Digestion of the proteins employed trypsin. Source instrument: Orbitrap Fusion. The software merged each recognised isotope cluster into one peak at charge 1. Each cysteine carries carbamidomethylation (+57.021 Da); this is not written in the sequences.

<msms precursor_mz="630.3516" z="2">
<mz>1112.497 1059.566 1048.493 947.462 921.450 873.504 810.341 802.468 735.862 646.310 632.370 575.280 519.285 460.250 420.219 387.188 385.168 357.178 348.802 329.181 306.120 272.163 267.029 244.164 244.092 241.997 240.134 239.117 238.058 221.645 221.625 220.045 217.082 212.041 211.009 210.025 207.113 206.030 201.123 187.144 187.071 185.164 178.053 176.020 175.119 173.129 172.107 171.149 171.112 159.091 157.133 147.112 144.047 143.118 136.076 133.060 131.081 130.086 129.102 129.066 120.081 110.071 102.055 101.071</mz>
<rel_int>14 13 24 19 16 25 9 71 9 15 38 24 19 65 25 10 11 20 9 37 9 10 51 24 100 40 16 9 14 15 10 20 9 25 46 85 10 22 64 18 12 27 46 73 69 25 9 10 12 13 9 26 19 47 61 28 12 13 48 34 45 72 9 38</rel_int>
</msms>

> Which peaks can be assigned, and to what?
175.119: y1 +R, 420.219: y4 +TGS, 519.285: y5 +V, 632.370: y6 +L, 802.468: y8 +GL, 873.504: y9 +A, 1059.566: y11 +GE, 201.123: b2 +LS, 387.188: b4 +GE, 240.134: b3-18, 173.129: a2, 102.055: imm E

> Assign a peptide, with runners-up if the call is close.
LSGEAGLLVTGSR
Estimated confidence: confident

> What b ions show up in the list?
b2 and b4.

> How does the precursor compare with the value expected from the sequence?
With a calculated m/z of 630.3513, the error comes to +0.4 ppm.